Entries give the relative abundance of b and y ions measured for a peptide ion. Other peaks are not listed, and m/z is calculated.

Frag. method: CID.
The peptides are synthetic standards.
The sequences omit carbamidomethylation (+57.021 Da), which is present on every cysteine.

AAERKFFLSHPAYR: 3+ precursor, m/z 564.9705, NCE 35
175.119 2 y1+
253.640 3 y4++
322.169 6 y5++
338.182 3 y2+
352.198 1 b6++
365.685 3 y6++
409.219 4 y3+
422.227 2 y7++
425.732 2 b7++
428.225 2 b4+
482.274 4 b8++
495.761 2 y8++
506.272 100 y4+
525.790 3 b9++
556.320 5 b5+
594.320 54 b10++
633.343 1 y10++
643.331 14 y5+
678.365 2 b12++
703.389 3 b6+
711.394 2 y11++
730.363 17 y6+
759.896 3 b13++
775.915 1 y12++
843.447 3 y7+
850.457 3 b7+
963.541 5 b8+
1050.573 3 b9+
1187.632 1 b10+

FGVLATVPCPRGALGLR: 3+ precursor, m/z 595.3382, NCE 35
205.097 5 b2+
304.166 18 b3+
417.250 12 b4+
420.264 1 y8++
488.287 28 b5+
500.279 2 y9++
529.346 2 y5+
548.806 63 y10++
586.367 11 y6+
589.334 9 b6+
599.824 1 b11++
648.864 63 y12++
663.853 1 b13++
684.382 100 y13++
688.403 13 b7+
740.924 80 y14++
742.468 15 y7+
785.456 1 b8+
790.459 5 y15++
818.969 5 y16++

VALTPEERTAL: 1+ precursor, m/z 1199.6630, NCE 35
385.245 4 b4+
460.288 56 y4+
589.330 100 y5+
718.373 4 y6+
740.383 4 b7+
815.426 53 y7+
896.484 77 b8+
916.473 23 y8+
997.531 24 b9+
1029.557 24 y9+
1068.568 55 b10+
1100.595 3 y10+

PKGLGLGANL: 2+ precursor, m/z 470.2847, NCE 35
226.155 17 b2+
227.145 2 b5++
246.145 19 y2+
283.176 1 b3+
312.197 2 b7++
317.182 3 y3+
347.716 3 b8++
374.203 17 y4+
396.261 39 b4+
404.737 100 b9++
453.282 13 b5+
487.287 4 y5+
544.309 19 y6+
566.366 47 b6+
623.388 7 b7+
657.393 2 y7+
694.425 35 b8+
714.414 14 y8+
808.468 14 b9+
842.509 5 y9+

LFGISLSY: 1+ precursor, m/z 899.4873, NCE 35
261.160 3 b2+
269.113 10 y2+
318.181 13 b3+
382.197 10 y3+
431.265 15 b4+
469.229 21 y4+
518.297 50 b5+
582.313 6 y5+
631.381 100 b6+
639.335 26 y6+
718.413 58 b7+
786.403 6 y7+

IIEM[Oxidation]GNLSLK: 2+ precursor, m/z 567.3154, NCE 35
227.175 18 b2+
260.197 4 y2+
347.229 16 y3+
356.218 5 b3+
454.231 37 y8++
460.313 5 y4+
503.253 7 b4+
510.773 14 y9++
560.275 1 b5+
574.356 2 y5+
631.377 19 y6+
674.318 2 b6+
778.413 24 y7+
787.402 7 b7+
874.434 3 b8+
907.455 100 y8+
987.518 5 b9+
1020.539 5 y9+

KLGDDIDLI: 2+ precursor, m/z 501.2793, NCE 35
242.186 2 b2+
245.186 8 y2+
360.213 4 y3+
379.190 1 b7++
414.235 2 b4+
435.732 32 b8++
473.297 4 y4+
529.262 2 b5+
588.324 1 y5+
642.346 12 b6+
757.373 24 b7+
760.372 2 y7+
870.457 100 b8+

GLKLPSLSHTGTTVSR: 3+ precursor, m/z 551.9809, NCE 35
171.113 1 b2+
298.692 1 b6++
299.208 4 b3+
361.219 2 y3+
412.292 29 b4+
429.725 4 y8++
462.267 2 y4+
467.279 10 b9++
473.241 4 y9++
509.345 4 b5+
517.803 10 b10++
529.783 6 y10++
546.314 22 b11++
563.315 2 y5+
573.299 4 y11++
596.377 2 b6+
620.336 13 y6+
621.826 100 y12++
647.362 2 b13++
678.367 44 y13++
696.896 2 b14++
709.461 1 b7+
721.384 18 y7+
740.412 2 b15++
742.415 18 y14++
796.493 3 b8+
858.443 3 y8+
933.552 2 b9+
945.475 2 y9+

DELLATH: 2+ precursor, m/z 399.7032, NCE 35
156.077 3 y1+
245.077 75 b2+
257.124 6 y2+
277.668 3 y5++
328.162 49 y3+
342.190 1 y6++
358.161 43 b3+
441.246 74 y4+
471.245 31 b4+
542.282 5 b5+
554.330 100 y5+

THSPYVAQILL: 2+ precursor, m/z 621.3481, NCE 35
245.186 10 y2+
358.270 3 y3+
442.717 4 b8++
486.329 2 y4+
499.259 53 b9++
555.801 100 b10++
557.366 9 y5+
586.262 1 b5+
685.330 8 b6+
756.367 4 b7+
884.426 9 b8+
997.510 22 b9+
1110.594 2 b10+

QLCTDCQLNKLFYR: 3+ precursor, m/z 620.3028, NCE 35
242.150 3 b2+
243.129 2 y3++
338.182 7 y2+
363.719 4 y5++
402.181 2 b3+
420.740 11 y6++
477.282 7 y7++
485.251 32 y3+
541.311 7 y8++
598.335 32 y4+
621.327 10 y9++
678.840 54 y10++
726.430 7 y5+
729.364 93 y11++
761.363 2 b12++
778.286 1 b6+
809.379 100 y12++
840.473 13 y6+
842.895 2 b13++
865.921 4 y13++
953.557 5 y7+

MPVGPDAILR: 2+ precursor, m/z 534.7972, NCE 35
175.119 5 y1+
229.101 8 b2+
288.203 3 y2+
328.169 45 b3+
342.706 15 y6++
371.216 4 y7++
385.190 12 b4+
401.287 5 y3+
420.751 11 y8++
469.277 100 y9++
472.324 12 y4+
482.243 2 b5+
587.351 3 y5+
597.270 5 b6+
668.307 1 b7+
684.404 29 y6+
741.425 72 y7+
781.391 1 b8+
840.494 32 y8+
894.475 3 b9+
937.547 16 y9+

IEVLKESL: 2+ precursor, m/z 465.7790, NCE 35
219.134 1 y2+
243.134 58 b2+
342.202 13 b3+
344.716 2 y6++
400.232 2 b7++
409.237 2 y7++
455.286 5 b4+
476.271 11 y4+
589.356 28 y5+
688.424 100 y6+
712.424 2 b6+
799.456 6 b7+
817.467 8 y7+

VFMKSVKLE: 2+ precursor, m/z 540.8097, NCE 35
247.144 61 b2+
261.145 35 y2+
352.221 5 y6++
378.185 8 b3+
389.239 22 y3+
410.741 8 b7++
417.741 66 y7++
467.283 70 b8++
488.308 15 y4+
491.276 81 y8++
506.280 12 b4+
575.340 74 y5+
593.312 9 b5+
692.380 26 b6+
703.435 58 y6+
820.475 32 b7+
834.475 100 y7+
933.559 15 b8+
981.544 8 y8+